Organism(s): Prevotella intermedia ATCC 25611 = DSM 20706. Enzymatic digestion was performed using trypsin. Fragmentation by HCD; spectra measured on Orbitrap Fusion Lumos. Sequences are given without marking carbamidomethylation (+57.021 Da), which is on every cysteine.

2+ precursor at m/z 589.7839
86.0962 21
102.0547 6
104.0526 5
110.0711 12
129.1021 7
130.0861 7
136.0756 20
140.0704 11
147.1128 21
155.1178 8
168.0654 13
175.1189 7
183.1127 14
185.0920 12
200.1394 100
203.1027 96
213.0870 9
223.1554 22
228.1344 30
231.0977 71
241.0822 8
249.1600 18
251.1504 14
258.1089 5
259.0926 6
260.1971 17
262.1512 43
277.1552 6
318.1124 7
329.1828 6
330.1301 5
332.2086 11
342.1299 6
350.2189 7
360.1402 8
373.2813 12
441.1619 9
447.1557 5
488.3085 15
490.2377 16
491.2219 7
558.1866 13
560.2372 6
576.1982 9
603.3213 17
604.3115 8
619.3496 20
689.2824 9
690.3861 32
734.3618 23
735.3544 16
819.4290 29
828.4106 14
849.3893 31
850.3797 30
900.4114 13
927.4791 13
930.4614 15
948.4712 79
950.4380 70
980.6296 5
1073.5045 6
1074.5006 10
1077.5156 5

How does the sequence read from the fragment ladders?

Neutral precursor mass: 1177.553 Da, from m/z 589.7839 at charge 2+.

y series, C-terminal end first, starting from the mass of water plus a proton (19.018):
y1 147.1128: +128.0950 = K
y2 260.1971: +113.0843 = L/I
y3 373.2813: +113.0842 = L/I
y4 488.3085: +115.0272 = D
y5 619.3496: +131.0411 = M
y6 690.3861: +71.0365 = A
y7 819.4290: +129.0429 = E
y8 948.4712: +129.0422 = E
y9 1077.5156: +129.0444 = E
Subtract the last y ion from the whole peptide (MH+): 101.04 = T

b ions, from the N-terminus, starting at a proton (1.007):
b2 231.0977: +230.0904 = a mass that would fit E + T, or M + V
b3 360.1402: +129.0425 = E

The spectrum matches TEEEAMDIIK, whose calculated mass is 1177.554 Da. The ladders do not distinguish L from I.

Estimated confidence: 99%
Fragment annotation:
- 147.1128: y1
- 260.1971: y2
- 373.2813: y3
- 488.3085: y4
- 619.3496: y5
- 690.3861: y6
- 819.4290: y7
- 948.4712: y8
- 1077.5156: y9
- 231.0977: b2
- 360.1402: b3
- 129.1021: y1-H2O
- 130.0861: y1-NH3
- 930.4614: y8-H2O
- 213.0870: b2-H2O
- 342.1299: b3-H2O
- 203.1027: a2
- 318.1124: internal-AMD
- 330.1301: internal-EEA
- 447.1557: internal-EAMD
- 86.0962: immonium L/I
- 102.0547: immonium E
- 104.0526: immonium M
Probable co-eluting peptide: NLTDMINNSR (2+, m/z 589.29): y1 175.1189, b2 228.1344, y2 262.1512, b3 329.1828, y4 490.2377, y5 603.3213, y6 734.3618, y7 849.3893, y8 950.4380